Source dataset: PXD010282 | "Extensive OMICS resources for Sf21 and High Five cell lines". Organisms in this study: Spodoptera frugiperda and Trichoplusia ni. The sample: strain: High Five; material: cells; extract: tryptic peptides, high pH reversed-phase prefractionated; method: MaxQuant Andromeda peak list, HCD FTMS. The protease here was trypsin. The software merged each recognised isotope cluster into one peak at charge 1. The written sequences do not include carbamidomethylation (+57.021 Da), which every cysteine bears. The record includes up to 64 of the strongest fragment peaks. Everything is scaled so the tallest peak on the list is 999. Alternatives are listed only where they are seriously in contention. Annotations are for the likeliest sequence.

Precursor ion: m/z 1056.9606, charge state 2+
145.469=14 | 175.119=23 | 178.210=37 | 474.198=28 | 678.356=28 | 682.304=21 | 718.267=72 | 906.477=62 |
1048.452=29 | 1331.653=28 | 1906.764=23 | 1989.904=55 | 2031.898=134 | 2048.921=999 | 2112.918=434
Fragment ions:
  175.119 y1
  678.356 y5
  906.477 y7
  474.198 b4
  718.267 b6
  1048.452 precursor-NH3²⁺
  2112.918 precursor
Match: RSDDEDIM(ox)NDVEFLNER
Reliability: probable, 90%
Modifications: oxidation on M8; Formula: C85H133N25O36S; Theoretical neutral mass: 2111.9066 Da; Error: +0.0 ppm; Cleavages seen: 5 of 16; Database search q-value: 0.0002; From protein: V-type proton ATPase subunit H isoform X1 (LOC113492751, A0A7E5VD25); Organism: Trichoplusia ni; Neutral mass: 2111.907 Da; Stretches of unproven order: R1-D4, E5-D6, I7-D10, V11-E12, F13-E16